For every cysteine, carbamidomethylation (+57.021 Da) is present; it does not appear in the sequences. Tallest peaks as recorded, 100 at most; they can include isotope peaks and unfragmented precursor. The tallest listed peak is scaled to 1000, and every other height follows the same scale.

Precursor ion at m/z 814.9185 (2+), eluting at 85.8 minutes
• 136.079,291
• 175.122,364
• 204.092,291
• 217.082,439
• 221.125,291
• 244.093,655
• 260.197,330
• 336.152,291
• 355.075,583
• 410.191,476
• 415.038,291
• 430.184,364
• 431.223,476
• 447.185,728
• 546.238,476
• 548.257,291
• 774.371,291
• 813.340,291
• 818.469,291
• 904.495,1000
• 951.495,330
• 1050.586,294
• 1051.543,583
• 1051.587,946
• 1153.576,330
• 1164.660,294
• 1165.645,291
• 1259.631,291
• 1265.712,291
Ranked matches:
- ESFTLFSELLDSIK 90%
PTMs: none
Explained intensity: 36%
Bonds covered: 6 of 13
Precursor neutral mass: 1627.822 Da
Order taken from the database: E1-S2, S7-S12, I13-K14
Interpreted peaks: 260.197 [y2], 904.495 [y8], 1051.587 [y9], 1164.660 [y10], 1265.712 [y11], 217.082 [b2], 447.185 [b4-H2O], 336.152 [a3]

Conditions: Proteolysis: trypsin. The mass spectrometer used for acquisition was Orbitrap Fusion.